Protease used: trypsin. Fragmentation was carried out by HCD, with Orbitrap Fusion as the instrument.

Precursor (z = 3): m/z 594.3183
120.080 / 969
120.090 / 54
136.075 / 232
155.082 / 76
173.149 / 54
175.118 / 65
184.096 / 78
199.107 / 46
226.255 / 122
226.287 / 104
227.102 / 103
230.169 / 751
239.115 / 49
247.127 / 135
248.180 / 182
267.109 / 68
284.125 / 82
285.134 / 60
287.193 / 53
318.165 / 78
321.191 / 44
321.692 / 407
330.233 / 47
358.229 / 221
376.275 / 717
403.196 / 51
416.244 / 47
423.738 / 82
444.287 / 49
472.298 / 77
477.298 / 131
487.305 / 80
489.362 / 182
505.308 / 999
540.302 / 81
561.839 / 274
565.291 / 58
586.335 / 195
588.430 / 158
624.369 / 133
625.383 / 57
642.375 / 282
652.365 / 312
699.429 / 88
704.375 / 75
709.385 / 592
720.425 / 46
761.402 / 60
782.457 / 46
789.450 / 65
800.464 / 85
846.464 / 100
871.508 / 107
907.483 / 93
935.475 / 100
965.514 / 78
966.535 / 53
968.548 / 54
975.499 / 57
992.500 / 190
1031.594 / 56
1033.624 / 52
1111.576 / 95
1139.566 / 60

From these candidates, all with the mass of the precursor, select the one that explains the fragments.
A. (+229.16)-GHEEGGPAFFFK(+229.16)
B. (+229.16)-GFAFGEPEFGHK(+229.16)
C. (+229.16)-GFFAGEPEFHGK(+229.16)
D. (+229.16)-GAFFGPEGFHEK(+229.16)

Answer: D
Per candidate, the matched b and y ions number 2 for A, 8 for B, 8 for C and 15 for D.

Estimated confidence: 0.99
Fragment assignments:
120.08 Imm-F
155.08 internal GP
199.11 internal PE-CO
227.10 internal PE
230.17 whole tag
239.12 internal HE-CO
267.11 internal HE
284.13 internal GPE
285.13 internal FH
287.19 b1+
321.69 y3++
330.23 a2+
358.23 b2+
376.28 y1+
423.74 y5++
477.30 a3+
487.31 y2-H2O+
565.29 y8++
624.37 y3-H2O+
642.38 y3+
652.37 b4+
709.39 b5+
789.45 y4+
846.46 y5+
907.48 a7+
935.48 b7+
975.50 y6+
992.50 b8+
1111.58 y8-H2O+
1139.57 b9+